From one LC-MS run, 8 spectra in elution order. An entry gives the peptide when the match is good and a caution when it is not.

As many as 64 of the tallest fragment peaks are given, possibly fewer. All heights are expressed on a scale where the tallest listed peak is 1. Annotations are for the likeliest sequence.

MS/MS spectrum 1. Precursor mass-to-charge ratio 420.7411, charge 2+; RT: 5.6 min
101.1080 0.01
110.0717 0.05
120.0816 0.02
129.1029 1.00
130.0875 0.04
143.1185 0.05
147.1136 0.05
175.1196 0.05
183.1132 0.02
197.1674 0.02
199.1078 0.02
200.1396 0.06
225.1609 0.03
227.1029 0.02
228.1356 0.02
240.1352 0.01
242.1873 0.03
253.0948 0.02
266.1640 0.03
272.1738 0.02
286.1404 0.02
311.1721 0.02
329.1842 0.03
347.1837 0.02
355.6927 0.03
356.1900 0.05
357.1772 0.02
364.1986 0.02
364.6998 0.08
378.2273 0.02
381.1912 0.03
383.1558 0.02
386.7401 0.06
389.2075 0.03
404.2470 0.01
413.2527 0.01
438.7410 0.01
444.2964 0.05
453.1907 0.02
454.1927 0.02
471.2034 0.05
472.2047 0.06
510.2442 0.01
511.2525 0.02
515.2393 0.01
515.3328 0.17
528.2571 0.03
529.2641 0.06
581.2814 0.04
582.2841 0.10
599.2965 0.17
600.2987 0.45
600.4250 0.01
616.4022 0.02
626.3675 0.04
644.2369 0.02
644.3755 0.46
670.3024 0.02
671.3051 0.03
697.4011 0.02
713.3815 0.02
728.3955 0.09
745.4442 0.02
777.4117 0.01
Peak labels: y1-H2O 129.1029, y5 599.2965, imm(H) 110.0717, y1 147.1136, y1-NH3 130.0875, y5-H2O 581.2814, y4 528.2571, b2 242.1873, y3 381.1912, y2-H2O 266.1640, b2-NH3 225.1609, imm(F) 120.0816, y6^2 364.1986, imm(K) 101.1080, y4-H2O 510.2442
Interpretation: LKAFD[Dehydrated]HK (confidence 0.40); else none of these (confidence 0.60)
Neutral mass: 839.468 Da

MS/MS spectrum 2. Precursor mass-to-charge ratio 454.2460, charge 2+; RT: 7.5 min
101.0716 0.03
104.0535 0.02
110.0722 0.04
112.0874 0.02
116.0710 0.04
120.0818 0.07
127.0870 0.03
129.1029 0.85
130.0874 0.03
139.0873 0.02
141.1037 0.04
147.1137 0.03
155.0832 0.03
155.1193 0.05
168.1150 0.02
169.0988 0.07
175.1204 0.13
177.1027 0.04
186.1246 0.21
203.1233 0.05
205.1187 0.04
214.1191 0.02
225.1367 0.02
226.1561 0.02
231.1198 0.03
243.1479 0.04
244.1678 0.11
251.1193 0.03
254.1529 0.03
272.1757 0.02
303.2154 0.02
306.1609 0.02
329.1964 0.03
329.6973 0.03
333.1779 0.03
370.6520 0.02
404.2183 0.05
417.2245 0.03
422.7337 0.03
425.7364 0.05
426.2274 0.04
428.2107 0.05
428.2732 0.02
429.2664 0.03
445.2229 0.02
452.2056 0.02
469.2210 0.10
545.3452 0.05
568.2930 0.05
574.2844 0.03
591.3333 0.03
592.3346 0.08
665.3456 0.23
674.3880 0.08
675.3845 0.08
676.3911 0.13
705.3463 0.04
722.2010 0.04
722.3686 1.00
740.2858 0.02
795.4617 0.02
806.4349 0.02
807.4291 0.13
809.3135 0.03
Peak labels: y6 722.3686, y5 665.3456, b2 186.1246, y1 175.1204, y3 469.2210, b2-NH3 169.0988, y4 568.2930, y7^2 425.7364, y6-NH3 705.3463, b3 243.1479, int GP 155.0832, y7-NH3^2 417.2245, int GP-CO 127.0870, int GPV 254.1529, y5^2 333.1779, b3-H2O 225.1367, b2-H2O 168.1150, y2 306.1609, imm(M) 104.0535, imm(R-NH3) 112.0874
Interpretation: GKGPVYMR (confidence 0.99)
Monoisotopic mass: 906.4746 Da
Error: +3.2 ppm
Bonds covered: 7 of 7
Protein: Adenylyl-sulfate reductase (DEACI_0465, A0A8S0XAH9)
Neutral mass: 906.477 Da
Residues the ladder does not order: none

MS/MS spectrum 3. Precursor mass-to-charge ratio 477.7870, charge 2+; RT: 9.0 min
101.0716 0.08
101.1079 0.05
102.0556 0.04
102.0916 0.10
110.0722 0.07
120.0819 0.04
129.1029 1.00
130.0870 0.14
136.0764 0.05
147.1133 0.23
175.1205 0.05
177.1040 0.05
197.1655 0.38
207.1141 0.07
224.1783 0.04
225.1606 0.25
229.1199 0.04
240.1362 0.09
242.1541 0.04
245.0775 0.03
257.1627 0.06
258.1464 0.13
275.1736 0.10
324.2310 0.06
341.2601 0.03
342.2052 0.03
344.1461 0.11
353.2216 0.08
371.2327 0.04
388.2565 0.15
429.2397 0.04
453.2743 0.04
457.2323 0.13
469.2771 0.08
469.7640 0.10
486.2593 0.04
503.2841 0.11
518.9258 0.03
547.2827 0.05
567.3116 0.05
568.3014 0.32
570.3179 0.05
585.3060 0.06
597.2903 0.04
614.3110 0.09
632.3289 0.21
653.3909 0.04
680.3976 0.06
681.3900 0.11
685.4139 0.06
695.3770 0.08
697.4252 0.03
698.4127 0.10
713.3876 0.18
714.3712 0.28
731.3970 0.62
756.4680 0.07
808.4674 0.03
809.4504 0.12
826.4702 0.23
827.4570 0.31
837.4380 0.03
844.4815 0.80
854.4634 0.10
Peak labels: no assignments
Interpretation: none found
Neutral mass: 953.559 Da

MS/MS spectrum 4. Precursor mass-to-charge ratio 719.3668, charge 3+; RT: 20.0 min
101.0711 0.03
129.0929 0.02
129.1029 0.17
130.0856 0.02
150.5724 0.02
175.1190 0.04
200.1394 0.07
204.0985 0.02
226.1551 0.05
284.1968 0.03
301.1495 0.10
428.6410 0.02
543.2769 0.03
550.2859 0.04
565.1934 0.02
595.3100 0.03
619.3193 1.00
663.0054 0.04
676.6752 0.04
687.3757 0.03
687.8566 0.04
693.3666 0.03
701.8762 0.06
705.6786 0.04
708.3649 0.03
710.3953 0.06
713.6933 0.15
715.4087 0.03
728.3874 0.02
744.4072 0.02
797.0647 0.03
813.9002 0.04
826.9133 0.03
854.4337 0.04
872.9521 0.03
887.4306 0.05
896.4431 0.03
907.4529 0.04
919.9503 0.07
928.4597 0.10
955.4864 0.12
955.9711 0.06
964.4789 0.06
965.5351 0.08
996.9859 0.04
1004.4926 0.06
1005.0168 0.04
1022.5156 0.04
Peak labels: no assignments
Interpretation: no confident match
Neutral mass: 2155.079 Da

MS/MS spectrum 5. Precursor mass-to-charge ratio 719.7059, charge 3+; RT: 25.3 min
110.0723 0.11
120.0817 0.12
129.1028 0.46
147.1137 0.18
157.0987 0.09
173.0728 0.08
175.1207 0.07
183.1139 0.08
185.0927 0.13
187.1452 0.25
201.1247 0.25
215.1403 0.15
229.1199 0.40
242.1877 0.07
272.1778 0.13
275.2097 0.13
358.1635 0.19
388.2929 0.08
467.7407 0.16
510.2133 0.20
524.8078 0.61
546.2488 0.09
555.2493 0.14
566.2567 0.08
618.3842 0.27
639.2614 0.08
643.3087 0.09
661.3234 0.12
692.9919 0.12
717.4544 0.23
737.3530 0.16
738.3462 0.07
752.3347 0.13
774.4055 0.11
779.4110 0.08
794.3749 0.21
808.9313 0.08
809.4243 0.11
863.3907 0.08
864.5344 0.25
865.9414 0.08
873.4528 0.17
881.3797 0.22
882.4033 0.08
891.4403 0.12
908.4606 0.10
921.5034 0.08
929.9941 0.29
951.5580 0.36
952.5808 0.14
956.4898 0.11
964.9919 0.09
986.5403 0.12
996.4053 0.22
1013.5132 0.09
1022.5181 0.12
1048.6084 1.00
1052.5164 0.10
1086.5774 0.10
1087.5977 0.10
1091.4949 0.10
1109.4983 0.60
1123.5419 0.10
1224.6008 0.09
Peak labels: y9 1048.6084, y9^2 524.8078, b9 1109.4983, y1-H2O 129.1028, b2 229.1199, y8 951.5580, y5 618.3842, a2 201.1247, y7 864.5344, y6 717.4544, b7 794.3749, int HGPW[Dioxidation] 510.2133, b3 358.1635, y1 147.1137, b6 737.3530, b9^2 555.2493, int PS 185.0927, y2 275.2097, y17^2 1022.5181, int PSFVTE 661.3234, imm(F) 120.0817, y16-NH3^2 956.4898, imm(H) 110.0723, b9-H2O 1091.4949, b9-H2O^2 546.2488, int PS-CO 157.0987, y17-H2O^2 1013.5132, y16^2 964.9919, y13^2 779.4110, y3 388.2929, int IK 242.1877
Interpretation: LDELEHGPW[Dioxidation]PSFVTEIKK (confidence 0.90)
Monoisotopic mass: 2156.0790 Da
Error: +7.8 ppm
Bonds covered: 14 of 17
Protein: Sulfite reductase (NADPH) (DEACI_0668, A0A8S0W6P1)
Neutral mass: 2156.096 Da
Residues the ladder does not order: L4-E5, P8-W9, T14-E15

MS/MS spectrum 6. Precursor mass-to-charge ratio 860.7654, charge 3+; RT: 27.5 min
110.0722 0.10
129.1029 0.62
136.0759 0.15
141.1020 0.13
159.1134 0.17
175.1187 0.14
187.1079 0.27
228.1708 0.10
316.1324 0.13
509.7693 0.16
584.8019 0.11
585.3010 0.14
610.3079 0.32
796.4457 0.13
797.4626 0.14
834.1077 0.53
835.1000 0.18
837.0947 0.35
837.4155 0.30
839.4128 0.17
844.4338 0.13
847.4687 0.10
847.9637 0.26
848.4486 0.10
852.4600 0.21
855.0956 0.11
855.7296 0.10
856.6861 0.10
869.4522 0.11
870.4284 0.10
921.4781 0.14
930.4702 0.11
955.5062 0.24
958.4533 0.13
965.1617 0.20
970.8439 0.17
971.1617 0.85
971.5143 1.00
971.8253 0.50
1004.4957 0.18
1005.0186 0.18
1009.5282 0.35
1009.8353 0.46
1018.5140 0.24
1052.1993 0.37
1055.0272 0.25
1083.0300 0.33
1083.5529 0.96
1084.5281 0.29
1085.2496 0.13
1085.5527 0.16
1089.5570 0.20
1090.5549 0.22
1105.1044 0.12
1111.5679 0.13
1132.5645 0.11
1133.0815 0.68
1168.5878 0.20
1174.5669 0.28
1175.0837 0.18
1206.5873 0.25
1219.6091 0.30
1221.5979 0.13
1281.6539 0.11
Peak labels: no assignments
Interpretation: no confident match
Neutral mass: 2579.274 Da

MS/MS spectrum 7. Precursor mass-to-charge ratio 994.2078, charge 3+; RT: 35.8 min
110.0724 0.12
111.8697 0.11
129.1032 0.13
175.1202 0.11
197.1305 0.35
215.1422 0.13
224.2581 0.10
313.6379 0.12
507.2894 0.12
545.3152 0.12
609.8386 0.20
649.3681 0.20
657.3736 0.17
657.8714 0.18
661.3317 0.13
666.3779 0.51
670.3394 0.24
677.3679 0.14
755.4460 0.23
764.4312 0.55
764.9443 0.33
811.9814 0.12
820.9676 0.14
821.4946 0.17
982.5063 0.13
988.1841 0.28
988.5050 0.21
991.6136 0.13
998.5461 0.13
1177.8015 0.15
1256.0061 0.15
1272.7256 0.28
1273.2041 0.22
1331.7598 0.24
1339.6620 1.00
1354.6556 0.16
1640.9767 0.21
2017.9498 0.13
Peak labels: y11 1339.6620, b15^2 764.4312, b13^2 666.3779, int PV 197.1305, precursor-NH3^3 988.1841, b13 1331.7598, y11^2 670.3394, b15-H2O^2 755.4460, b16 1640.9767, y5 649.3681, b12^2 609.8386, b13-NH3^2 657.8714, b13-H2O^2 657.3736, b16^2 820.9676, y11-H2O^2 661.3317, y8 998.5461, a2 215.1422, imm(H) 110.0724, b16-H2O^2 811.9814, y1 175.1202
Interpretation: EIGHGALAERALLPVIPDETTFPYTIR at M+1 (confidence 0.90)
Monoisotopic mass: 2978.5866 Da
Bonds covered: 7 of 26
Protein: Polyribonucleotide nucleotidyltransferase (pnp, A0A8S0WH99)
Neutral mass: 2979.602 Da (M+1 peak)
Residues the ladder does not order: E1-L12, P14-V15, P17-E19, T20-F22, P23-I26

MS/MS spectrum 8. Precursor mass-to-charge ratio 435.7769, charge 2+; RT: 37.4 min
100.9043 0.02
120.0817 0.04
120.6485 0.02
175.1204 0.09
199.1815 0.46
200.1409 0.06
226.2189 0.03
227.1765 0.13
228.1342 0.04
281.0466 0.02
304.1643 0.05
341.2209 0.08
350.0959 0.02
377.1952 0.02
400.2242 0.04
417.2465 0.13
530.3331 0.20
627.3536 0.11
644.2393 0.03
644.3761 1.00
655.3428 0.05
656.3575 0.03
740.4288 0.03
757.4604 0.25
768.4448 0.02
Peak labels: y5 644.3761, a2 199.1815, y6 757.4604, y4 530.3331, y3 417.2465, b2 227.1765, y5-NH3 627.3536, y1 175.1204, b3 341.2209, int LN-CO 200.1409, y2 304.1643, int LN 228.1342, y3-NH3 400.2242, y6-NH3 740.4288
Interpretation: LLNLLER (confidence 0.99)
Monoisotopic mass: 869.5335 Da
Error: +6.6 ppm
Bonds covered: 6 of 6
Protein: Sulfite reductase (NADPH) (DEACI_0668, A0A8S0W6P1)
Neutral mass: 869.539 Da
Residues the ladder does not order: none

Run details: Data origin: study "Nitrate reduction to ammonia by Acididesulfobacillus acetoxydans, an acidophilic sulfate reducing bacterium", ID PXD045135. Species of origin: Acididesulfobacillus acetoxydans. Recorded for this sample: strain: DSM 29876; material: cells; medium: anoxic basal medium with glycerol and yeast extract; time: mid-exponential phase; treatment: sulfate as electron acceptor (20 mM sulfate). The digesting enzyme was trypsin. Acquired on Orbitrap Exploris 480 with HCD.